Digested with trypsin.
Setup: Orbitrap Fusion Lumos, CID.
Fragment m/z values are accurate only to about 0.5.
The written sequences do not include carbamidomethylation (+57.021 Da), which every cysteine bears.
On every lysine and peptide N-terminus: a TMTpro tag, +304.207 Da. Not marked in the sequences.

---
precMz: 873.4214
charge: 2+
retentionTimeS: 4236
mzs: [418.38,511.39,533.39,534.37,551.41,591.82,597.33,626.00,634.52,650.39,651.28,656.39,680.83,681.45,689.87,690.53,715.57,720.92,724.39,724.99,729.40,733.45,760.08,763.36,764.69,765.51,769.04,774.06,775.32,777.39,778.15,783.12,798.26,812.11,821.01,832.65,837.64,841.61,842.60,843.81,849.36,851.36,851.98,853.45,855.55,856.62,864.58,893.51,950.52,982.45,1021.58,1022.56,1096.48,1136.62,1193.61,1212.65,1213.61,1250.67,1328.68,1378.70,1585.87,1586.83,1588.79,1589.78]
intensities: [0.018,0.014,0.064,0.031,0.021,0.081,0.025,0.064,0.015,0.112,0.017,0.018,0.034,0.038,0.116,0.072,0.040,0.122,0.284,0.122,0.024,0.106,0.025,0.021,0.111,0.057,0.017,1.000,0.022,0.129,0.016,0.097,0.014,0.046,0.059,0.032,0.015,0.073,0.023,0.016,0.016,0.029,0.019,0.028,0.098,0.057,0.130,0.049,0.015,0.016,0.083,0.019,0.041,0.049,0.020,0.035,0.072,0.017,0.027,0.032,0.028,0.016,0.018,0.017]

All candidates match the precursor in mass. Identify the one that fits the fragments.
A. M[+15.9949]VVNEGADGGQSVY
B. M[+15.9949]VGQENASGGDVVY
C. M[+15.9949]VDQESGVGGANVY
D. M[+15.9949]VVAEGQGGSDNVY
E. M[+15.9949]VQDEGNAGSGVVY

Candidate A: M[+15.9949]VVNEGADGGQSVY. For the b and y ions, the match counts are 14 for A, 1 for B, 1 for C, 4 for D and 1 for E.

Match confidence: 99%
Fragment ions: 533.39 -> b2-H2O; 551.41 -> b2; 650.39 -> b3; 651.28 -> b3 iso1; 853.45 -> y9; 864.58 -> prec-H2O++; 893.51 -> b5; 950.52 -> b6; 1021.58 -> b7; 1022.56 -> b7 iso1; 1096.48 -> y11; 1136.62 -> b8; 1193.61 -> b9; 1250.67 -> b10; 1378.70 -> b11